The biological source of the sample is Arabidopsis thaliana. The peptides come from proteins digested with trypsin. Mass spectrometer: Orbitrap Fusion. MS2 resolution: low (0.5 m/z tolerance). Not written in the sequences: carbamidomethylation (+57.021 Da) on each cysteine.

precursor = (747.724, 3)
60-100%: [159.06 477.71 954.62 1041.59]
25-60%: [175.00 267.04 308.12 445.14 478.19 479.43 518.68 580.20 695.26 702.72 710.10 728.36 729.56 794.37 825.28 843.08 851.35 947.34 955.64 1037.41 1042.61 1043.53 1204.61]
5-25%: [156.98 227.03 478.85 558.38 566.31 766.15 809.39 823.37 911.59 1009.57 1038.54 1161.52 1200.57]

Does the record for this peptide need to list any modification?
Modifications to report: none.

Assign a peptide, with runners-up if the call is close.
EHLVSVEGWYSPEGIIQGIK
Assignment confidence: 98%

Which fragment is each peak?
imm W 159.06
b2 267.04
y4 445.14
y9^2 477.71
y5 558.38
b5 566.31
y7 728.36
b7 794.37
a8 823.37
b8 851.35
y9 954.62
y9 13C 955.64
b9 1037.41
b9 13C 1038.54
y10 1041.59
y10 13C 1042.61
b10 1200.57
y11 1204.61

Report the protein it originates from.
PYK10-binding protein 1 (PBP1, O04314), residues 75 to 94 (shared; other genes: 1).